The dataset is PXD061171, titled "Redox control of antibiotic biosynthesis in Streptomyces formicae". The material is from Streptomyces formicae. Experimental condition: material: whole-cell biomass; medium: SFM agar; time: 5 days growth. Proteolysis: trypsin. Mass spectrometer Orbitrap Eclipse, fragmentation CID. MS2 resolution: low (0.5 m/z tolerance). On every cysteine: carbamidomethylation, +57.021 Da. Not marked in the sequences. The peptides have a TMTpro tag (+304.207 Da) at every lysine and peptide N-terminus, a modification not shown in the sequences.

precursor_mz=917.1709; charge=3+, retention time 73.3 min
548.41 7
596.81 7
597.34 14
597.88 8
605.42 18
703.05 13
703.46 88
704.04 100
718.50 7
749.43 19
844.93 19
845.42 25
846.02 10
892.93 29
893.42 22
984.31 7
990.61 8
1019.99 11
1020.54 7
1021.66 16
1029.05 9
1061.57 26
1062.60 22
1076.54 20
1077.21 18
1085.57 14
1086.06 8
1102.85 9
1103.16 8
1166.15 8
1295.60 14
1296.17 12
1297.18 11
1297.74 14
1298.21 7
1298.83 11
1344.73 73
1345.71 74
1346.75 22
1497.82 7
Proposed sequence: DLVEKPDPADAPSNYAIIGR - 90%
Formula: C110[13C]14H199N27[15N]4O38 | Monoisotopic mass: 2748.4943 Da | Error: -1.3 ppm | Bond coverage: 5 of 19 | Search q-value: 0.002 | Protein: UTP--glucose-1-phosphate uridylyltransferase (KY5_3383c, A0A291Q9L7) | Observed mass: 2748.491 Da | Order taken from the database: D1-K5, P6-D7, P8-D10, S13-R20
Matched peaks: {"703.46": "b7++", "1345.71": "y13+ isotope", "1344.73": "y13+", "1061.57": "y10+", "845.42": "b10++", "893.42": "y8+", "597.34": "b5++", "990.61": "y9+", "1020.54": "b14-H2O++"}